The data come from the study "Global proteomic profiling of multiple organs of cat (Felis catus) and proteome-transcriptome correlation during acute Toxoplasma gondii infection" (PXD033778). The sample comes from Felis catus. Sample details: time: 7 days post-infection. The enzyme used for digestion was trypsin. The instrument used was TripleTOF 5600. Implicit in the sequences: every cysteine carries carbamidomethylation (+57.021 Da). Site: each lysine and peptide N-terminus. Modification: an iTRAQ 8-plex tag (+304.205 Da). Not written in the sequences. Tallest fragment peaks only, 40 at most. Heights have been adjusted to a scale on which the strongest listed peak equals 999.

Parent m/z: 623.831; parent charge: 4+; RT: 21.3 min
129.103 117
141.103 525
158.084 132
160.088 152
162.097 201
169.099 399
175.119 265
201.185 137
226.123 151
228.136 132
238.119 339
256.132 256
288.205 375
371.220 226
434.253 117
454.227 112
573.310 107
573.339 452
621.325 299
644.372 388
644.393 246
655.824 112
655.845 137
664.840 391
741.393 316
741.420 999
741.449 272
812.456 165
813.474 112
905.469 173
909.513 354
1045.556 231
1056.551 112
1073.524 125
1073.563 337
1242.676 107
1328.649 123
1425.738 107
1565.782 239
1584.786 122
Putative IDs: {"EEGREPAPASPASPAPAGVEIR": 0.99}
Formula: C100[13C]7H174N31[15N]O36
Monoisotopic mass: 2491.2974 Da
Intensity explained: 68%
From protein: Amidohydrolase-related domain-containing protein (DPYSL3, A0ABI7Z0G8)
Taxon: Felis catus
Order not shown by the fragments: E2-E5, P6-A7, P8-A9, A12-S13, G18-E20
Assignments: y1 = 175.12 | y2 = 288.21 | y5 = 573.34 | y6 = 644.37 | y7 = 741.42 | y7++ = 371.22 | y8 = 812.46 | y9 = 909.51 | b1 = 434.25 | b5 = 905.47 | b7 = 1073.56 | b9++ = 621.33 | b10 = 1328.65 | b10++ = 664.84 | b11 = 1425.74 | b10-H2O++ = 655.85 | b13-H2O = 1565.78 | a7 = 1045.56 | int. PA-CO = 141.10 | int. PA = 169.10 | int. AGV = 228.14 | int. PAGVE = 454.23